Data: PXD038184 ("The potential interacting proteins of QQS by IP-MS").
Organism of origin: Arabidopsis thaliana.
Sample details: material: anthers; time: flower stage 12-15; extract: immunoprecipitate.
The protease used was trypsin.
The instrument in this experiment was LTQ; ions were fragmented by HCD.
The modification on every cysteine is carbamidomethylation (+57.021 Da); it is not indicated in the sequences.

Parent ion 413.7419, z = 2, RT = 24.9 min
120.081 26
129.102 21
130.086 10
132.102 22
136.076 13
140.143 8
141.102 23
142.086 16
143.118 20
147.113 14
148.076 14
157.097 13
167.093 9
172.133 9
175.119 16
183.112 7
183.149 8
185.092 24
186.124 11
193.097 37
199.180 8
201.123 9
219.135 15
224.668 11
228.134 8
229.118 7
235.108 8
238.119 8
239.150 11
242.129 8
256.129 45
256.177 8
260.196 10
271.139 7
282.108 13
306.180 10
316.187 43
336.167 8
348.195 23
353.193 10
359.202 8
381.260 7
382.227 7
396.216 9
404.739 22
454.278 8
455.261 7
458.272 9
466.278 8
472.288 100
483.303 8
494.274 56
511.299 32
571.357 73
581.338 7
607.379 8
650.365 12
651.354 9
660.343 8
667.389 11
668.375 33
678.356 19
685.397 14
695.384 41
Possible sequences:
#1 (fo)-LNVRPSI, 90%
Mods: formylation on the N-terminus
Calculated mass: 825.4709 Da
Share of listed intensity explained: 60%
Backbone bonds with an ion: 6 of 6
Measured neutral mass: 825.469 Da
Stretches of unproven order: none
Labelled peaks:
y4	472.288
y5	571.357
b4-NH3	494.274
b2	256.129
y3	316.187
b6	695.384
y6-NH3	668.375
b4	511.299
int(PS)	185.092
b6++	348.195
y1	132.102
p-H2O++	404.739
b6-NH3	678.356
b1	142.086
y2	219.135
y6	685.397
int(PS-CO)	157.097
y6-H2O	667.389
y2-H2O	201.123
a2	228.134
b2-H2O	238.119
int(VR)	256.177
y4-H2O	454.278
a4	483.303
y4-NH3	455.261